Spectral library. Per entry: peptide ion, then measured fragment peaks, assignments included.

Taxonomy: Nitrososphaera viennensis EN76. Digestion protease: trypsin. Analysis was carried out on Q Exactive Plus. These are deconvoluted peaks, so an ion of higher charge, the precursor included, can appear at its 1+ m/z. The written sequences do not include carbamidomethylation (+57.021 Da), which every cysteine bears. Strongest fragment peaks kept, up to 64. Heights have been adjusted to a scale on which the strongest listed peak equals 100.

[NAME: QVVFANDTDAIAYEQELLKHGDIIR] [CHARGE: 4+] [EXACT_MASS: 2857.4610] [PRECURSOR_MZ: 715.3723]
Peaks
200.139  22 a_2,
201.123  4,
207.113  4,
210.125  3 b_2-H2O,
219.113  8 internal-FA,
219.149  10,
221.118  3,
223.207  3,
228.135  20 b_2,
230.077  4 internal-ND,
310.175  6 b_3-NH3,
324.621  3,
327.203  5 b_3,
401.286  16 y_3,
457.242  4 b_4-NH3,
528.292  3,
573.337  17 y_5,
659.358  3 b_6,
710.394  45 y_6,
725.905  6 y_12++,
743.042  3,
807.434  22 y_13++,
838.489  19 y_7,
839.476  5,
899.487  28 y_15++,
900.004  15,
951.576  23 y_8,
972.437  5 b_9-H2O,
1043.497  15,
1044.051  3,
1061.480  8 b_10,
1614.861  6,
1637.871  7,
1684.905  100 y_14,
1984.047  13 y_17
Match confidence: 0.99

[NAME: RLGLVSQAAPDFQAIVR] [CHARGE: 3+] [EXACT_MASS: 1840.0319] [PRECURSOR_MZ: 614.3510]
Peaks
129.067  1,
129.102  11,
143.118  7 internal-LG-CO,
171.113  3 internal-LG,
173.129  1,
175.119  9 y_1,
185.092  4 internal-PD-CO,
187.108  7 internal-VS,
198.087  4 internal-SQ-H2O,
199.180  2,
213.087  8 internal-PD,
216.099  5 internal-SQ,
228.134  4,
270.186  2 b_5++,
274.187  3 y_2,
284.198  1 internal-LGL,
304.697  1 b_6-H2O++,
313.222  2,
368.730  2 b_7-H2O++,
413.253  2 b_8++,
440.298  9 b_4,
458.309  6 y_4,
490.262  3,
511.375  1 a_5,
539.365  14 b_5,
586.363  3 y_5,
608.386  7 b_6-H2O,
626.401  6 b_6,
670.453  2,
726.459  2 a_7,
733.434  21 y_6,
754.458  21 b_7,
774.438  2,
797.496  7 a_8,
825.494  19 b_8,
844.517  2,
848.466  12 y_7,
849.457  2,
868.536  14 a_9,
887.517  2,
896.529  18 b_9,
945.516  100 y_8,
1016.553  2 y_9,
1057.619  4,
1087.588  3 y_10
Match confidence: 0.99

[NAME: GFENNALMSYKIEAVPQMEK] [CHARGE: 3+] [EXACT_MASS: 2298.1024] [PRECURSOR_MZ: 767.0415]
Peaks
175.119  25,
177.102  92 a_2,
205.097  30 b_2,
211.145  4,
217.138  5,
223.024  4,
226.083  4 internal-EN-H2O,
226.118  12 internal-PQ,
229.092  3 internal-NN,
240.135  2,
244.094  3 internal-EN,
256.165  22,
258.142  3 y_2-H2O,
292.164  3 internal-YK,
295.149  2,
299.171  2 internal-NAL,
300.131  5 internal-NNA,
332.167  2 internal-LMS,
338.180  2,
340.125  2,
348.743  2,
357.159  5 internal-PQM,
360.159  4,
407.195  11 y_3,
411.160  3,
479.853  2,
486.203  5 internal-PQME,
504.210  2,
535.245  2,
538.259  3,
541.331  2,
545.198  4 b_5-NH3,
565.326  2,
586.822  3 y_10++,
593.326  3,
599.211  2,
616.236  4 b_6-NH3,
632.309  100 y_5,
644.373  8,
707.393  5,
727.684  2,
731.376  14 y_6,
743.438  4,
750.402  23,
777.391  5 y_13++,
791.434  7,
802.413  10 y_7,
922.485  3,
923.474  2,
931.460  28 y_8,
963.529  5,
1044.540  25 y_9,
1048.519  2,
1050.559  17,
1076.540  2,
1106.843  2,
1121.602  8,
1178.618  39,
1254.249  2,
1277.683  4,
1335.693  3 y_11,
1423.732  3,
1666.844  10 y_14,
2040.679  3
Match confidence: 0.99